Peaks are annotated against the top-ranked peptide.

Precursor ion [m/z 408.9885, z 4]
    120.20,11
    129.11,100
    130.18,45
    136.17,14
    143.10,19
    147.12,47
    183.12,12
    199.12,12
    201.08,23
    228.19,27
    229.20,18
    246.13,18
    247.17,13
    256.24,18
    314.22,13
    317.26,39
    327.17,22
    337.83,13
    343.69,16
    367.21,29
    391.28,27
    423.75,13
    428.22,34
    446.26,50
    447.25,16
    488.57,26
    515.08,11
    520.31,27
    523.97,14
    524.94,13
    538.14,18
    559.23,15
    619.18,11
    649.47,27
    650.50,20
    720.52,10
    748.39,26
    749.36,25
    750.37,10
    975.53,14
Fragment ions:
m/z 147.12: y1 +K
m/z 246.13: y2 +V
m/z 317.26: y3 +A
m/z 446.26: y4 +E
m/z 559.23: y5 +L
m/z 228.19: b2 +VK
m/z 327.17: b3 +V
m/z 423.75: b8++
m/z 975.53: b9 +E
m/z 488.57: b9++
m/z 538.14: b10++ +V
m/z 129.11: y1-H2O
m/z 428.22: y4-H2O
m/z 447.25: y4 isotope
Matches:
1. VKVPGHVEEVLEAVK [99%]
Mods: none
Precursor error: +0.1 ppm
Matched intensity: 48%
Observed mass: 1631.925 Da
Order not fixed by the main ion series: V1-K2, P4-E8

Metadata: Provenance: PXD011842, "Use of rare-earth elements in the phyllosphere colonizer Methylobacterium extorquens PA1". Sample from Methylorubrum extorquens PA1. Protease used: trypsin. Instrument = Orbitrap Fusion; fragmentation = HCD. Fragment m/z values are accurate only to about 0.5.